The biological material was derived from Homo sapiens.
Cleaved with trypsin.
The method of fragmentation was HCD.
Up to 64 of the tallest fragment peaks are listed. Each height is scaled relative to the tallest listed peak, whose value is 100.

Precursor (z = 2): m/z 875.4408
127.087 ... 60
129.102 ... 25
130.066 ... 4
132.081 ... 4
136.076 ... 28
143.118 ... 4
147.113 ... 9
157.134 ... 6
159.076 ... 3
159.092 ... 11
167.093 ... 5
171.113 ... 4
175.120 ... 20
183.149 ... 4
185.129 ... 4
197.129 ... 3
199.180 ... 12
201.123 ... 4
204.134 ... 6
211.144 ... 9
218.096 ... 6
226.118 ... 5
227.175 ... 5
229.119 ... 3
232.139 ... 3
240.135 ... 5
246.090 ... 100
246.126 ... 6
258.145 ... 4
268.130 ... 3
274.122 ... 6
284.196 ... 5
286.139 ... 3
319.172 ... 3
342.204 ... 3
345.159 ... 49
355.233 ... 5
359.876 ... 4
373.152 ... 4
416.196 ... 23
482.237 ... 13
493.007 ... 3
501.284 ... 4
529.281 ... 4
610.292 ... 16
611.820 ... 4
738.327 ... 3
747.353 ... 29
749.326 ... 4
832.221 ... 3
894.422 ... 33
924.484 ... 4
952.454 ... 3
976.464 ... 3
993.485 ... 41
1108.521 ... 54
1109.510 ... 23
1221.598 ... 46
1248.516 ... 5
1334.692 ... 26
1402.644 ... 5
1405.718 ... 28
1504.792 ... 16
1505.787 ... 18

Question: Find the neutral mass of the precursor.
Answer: First m/z − 1.00728, then × 2: 1748.867 Da.

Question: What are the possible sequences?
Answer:
1) [Carbamyl]-AMVALIDVFHQYSGR - 99%

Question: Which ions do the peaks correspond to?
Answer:
246.090  b2
1108.521  y9
345.159  b3
1221.598  y10
993.485  y8
894.422  y7
747.353  y6
1405.718  y12
136.076  Imm-Y
1334.692  y11
416.196  b4
175.120  y1
1505.787  y13 M+1
1504.792  y13
610.292  y5
482.237  y4
199.180  internal LI-CO
218.096  a2
157.134  internal AL-CO
227.175  internal LI
284.196  internal VAL
201.123  internal ID-CO
529.281  b5
501.284  a5
143.118  internal VA-CO
171.113  internal VA
185.129  internal AL
319.172  y3
232.139  y2
342.204  internal LID
229.119  internal ID
976.464  y8-NH3

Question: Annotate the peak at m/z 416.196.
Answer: The peak at m/z 416.196 belongs to b4, i.e. the first 4 residues (AMVA), charge 1+.